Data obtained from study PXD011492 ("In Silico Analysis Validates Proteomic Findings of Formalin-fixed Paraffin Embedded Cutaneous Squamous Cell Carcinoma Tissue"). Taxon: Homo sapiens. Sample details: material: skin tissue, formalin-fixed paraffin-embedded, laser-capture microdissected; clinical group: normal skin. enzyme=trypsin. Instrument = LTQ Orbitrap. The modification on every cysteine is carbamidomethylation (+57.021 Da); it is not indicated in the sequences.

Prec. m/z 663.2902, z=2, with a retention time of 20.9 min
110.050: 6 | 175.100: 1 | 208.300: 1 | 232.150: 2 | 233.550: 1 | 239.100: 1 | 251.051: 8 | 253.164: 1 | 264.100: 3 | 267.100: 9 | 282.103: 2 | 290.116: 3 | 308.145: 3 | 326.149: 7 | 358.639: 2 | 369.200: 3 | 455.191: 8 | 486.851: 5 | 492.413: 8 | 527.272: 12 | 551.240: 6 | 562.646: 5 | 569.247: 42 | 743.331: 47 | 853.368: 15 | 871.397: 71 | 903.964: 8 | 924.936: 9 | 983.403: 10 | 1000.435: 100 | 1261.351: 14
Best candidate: STHEQSESAHGR - high, 99%
Formula: C51H80N20O22; Monoisotopic mass: 1324.5756 Da; Mass error: -7.4 ppm; Explained intensity: 73%; Source protein: Filaggrin (FLG, P20930); Species: Homo sapiens
Marked peaks: {"b3": 326.149, "y3": 369.200, "b4": 455.191, "y5": 527.272, "y10²⁺": 569.247, "y7": 743.331, "y8": 871.397, "y9-NH3": 983.403, "y9": 1000.435}